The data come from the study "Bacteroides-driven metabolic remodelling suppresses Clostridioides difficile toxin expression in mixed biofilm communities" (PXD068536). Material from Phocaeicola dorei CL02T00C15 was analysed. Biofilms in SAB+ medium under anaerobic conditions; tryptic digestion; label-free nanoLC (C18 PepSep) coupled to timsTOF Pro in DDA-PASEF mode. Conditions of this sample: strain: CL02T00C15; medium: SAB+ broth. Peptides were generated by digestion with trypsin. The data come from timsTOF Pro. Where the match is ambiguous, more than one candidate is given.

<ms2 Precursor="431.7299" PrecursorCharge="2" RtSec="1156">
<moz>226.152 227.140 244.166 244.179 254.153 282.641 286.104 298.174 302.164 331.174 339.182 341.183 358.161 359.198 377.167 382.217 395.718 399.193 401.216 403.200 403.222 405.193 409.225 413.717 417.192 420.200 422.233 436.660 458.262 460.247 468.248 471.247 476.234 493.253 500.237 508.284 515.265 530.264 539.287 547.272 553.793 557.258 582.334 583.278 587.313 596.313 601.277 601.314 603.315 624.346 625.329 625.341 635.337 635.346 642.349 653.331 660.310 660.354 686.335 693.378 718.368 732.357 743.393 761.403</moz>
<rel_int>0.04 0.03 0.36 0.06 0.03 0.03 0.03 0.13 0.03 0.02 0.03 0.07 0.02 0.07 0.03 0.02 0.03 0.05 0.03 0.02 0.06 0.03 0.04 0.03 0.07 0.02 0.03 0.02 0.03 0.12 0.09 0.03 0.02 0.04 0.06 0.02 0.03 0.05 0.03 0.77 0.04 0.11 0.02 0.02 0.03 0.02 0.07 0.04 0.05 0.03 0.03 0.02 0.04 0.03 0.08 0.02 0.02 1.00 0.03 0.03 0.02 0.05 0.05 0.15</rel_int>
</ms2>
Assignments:
244.166,y2
359.198,y3
460.247,y4
547.272,y5
660.354,y6
761.403,y7
403.222,b4
227.140,y2-NH3
341.183,y3-H2O
642.349,y6-H2O
743.393,y7-H2O
298.174,b3-H2O
601.277,b6-H2O
Rank 1: TTLSTDPK
Certainty: 99%
Chemical formula: C36H63N9O15; Calculated mass: 861.4444 Da; Error: +1.0 ppm; Share of listed intensity explained: 62%; Bond coverage: 6 of 7; Order taken from the database: P7-K8